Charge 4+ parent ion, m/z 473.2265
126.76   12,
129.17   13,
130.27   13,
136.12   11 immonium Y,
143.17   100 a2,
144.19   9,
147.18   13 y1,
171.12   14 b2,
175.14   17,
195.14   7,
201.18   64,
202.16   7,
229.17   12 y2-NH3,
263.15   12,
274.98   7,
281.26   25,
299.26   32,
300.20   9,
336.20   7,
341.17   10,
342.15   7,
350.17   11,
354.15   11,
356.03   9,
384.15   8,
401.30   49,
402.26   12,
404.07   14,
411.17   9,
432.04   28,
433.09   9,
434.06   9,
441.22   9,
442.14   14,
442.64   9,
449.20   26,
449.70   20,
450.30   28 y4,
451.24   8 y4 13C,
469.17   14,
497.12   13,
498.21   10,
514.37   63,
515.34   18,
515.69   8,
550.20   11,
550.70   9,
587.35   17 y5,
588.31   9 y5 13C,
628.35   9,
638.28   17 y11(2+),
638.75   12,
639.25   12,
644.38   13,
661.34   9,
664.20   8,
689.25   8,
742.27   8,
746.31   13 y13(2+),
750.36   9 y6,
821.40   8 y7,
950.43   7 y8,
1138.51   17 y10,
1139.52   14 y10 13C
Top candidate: GLDISEHGMEAYHGFVK
Confidence in the match: 0.99
Molecular formula: C84H124N22O26S
Calculated mass: 1888.8778 Da
Error: -0.5 ppm
Share of listed intensity explained: 29%
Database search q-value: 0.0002

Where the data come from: Sample from Trichodesmium erythraeum IMS101. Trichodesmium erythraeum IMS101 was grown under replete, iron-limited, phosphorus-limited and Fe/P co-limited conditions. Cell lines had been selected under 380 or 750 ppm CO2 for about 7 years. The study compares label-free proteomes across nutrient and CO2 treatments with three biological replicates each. The sample: strain: IMS101. Digested with trypsin. Spectra from Orbitrap Fusion. Fragments were measured at unit resolution, so match them within 0.5 m/z.